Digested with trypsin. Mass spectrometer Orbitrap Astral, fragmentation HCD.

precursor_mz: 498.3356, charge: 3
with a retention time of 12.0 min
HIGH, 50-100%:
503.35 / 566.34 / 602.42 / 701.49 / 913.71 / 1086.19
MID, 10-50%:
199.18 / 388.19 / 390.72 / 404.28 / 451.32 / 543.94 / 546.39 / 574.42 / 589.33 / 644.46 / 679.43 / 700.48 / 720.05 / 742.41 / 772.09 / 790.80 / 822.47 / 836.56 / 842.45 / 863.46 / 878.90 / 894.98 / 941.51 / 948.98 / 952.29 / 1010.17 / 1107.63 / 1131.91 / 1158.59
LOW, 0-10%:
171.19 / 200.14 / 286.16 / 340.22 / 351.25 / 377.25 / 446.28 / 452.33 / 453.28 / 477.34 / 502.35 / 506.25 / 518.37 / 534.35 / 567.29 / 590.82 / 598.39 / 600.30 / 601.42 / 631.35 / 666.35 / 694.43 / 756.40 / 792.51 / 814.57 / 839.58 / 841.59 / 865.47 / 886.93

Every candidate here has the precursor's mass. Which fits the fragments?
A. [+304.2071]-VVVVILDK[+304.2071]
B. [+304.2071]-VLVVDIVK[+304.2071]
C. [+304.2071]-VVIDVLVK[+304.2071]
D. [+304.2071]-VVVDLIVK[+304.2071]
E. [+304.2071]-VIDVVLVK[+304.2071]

A, sequence [+304.2071]-VVVVILDK[+304.2071]. How many b and y ions match? 10 for A, 2 for B, 3 for C, 4 for D and 2 for E.

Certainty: 99%
Marked peaks: 701.49 -> b4, 566.34 -> y2, 602.42 -> b3, 503.35 -> b2, 404.28 -> b1, 451.32 -> y1, 679.43 -> y3, 574.42 -> a3, 340.22 -> y3++, 814.57 -> b5, 792.51 -> y4